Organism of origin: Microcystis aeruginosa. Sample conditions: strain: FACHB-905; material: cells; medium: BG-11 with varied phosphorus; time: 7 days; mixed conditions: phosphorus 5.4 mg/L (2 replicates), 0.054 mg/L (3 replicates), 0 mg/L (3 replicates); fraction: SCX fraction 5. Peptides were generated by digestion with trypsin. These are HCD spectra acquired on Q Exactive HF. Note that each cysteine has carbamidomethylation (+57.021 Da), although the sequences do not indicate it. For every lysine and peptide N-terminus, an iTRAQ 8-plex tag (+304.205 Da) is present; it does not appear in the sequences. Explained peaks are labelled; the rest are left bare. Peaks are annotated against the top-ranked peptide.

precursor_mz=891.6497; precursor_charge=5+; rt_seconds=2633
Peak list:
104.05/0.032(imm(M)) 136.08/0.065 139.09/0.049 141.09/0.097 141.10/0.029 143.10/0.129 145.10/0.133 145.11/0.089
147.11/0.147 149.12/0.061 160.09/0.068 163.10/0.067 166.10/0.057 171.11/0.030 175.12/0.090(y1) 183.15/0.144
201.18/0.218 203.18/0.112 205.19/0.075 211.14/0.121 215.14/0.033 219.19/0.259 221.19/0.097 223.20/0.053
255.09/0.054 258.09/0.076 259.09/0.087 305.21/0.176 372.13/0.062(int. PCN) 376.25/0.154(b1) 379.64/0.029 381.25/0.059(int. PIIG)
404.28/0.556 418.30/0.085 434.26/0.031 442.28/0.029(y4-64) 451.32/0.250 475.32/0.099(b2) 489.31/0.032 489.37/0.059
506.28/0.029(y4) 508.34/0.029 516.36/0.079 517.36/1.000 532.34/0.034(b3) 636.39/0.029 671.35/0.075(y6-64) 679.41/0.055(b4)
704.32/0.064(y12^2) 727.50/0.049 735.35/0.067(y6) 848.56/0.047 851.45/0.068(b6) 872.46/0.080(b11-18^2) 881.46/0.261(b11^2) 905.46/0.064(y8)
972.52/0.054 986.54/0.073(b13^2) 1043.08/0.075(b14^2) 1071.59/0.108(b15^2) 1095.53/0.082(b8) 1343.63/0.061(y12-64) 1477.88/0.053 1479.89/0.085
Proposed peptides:
1. AVGFGDEDFSKPIIGIAN[Deamidated]GFSTITPCNMGINDLAM[Oxidation]R (75%)
2. AVGFGDEDFSKPIIGIANGFSTITPCNMGINDLAM[Oxidation]R selected as M+1 (15%)
Deamidation and a 13C precursor both add about 1 Da.
Protein: Dihydroxy-acid dehydratase (ilvD, B0JJP7); Organism: Microcystis aeruginosa; Precursor neutral mass: 4453.212 Da